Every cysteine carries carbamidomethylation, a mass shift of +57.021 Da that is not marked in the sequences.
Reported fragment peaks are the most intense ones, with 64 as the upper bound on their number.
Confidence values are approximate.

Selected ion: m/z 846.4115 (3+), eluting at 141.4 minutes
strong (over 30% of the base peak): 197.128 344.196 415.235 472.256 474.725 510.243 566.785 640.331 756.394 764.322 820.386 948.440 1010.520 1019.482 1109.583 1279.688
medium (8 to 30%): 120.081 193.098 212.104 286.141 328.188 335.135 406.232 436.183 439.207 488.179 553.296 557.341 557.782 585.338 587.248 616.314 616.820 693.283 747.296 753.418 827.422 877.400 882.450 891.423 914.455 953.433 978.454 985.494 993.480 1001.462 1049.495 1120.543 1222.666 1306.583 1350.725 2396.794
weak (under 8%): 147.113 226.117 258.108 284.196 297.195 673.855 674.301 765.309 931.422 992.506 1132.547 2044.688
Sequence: unassigned

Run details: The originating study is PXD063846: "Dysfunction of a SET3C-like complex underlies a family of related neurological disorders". Biological source: Mus musculus. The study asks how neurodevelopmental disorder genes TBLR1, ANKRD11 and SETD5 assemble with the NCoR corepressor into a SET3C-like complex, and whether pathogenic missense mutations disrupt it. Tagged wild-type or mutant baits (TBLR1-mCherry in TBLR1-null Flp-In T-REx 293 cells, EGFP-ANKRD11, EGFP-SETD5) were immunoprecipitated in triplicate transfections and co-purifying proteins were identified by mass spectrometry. Recorded for this sample: strain: Flp-In T-REx 293; material: cells; genotype: TBLR1 knockout; treatment: bait: wild-type TBLR1-mCherry. Enzyme: trypsin. The fragmentation method was HCD.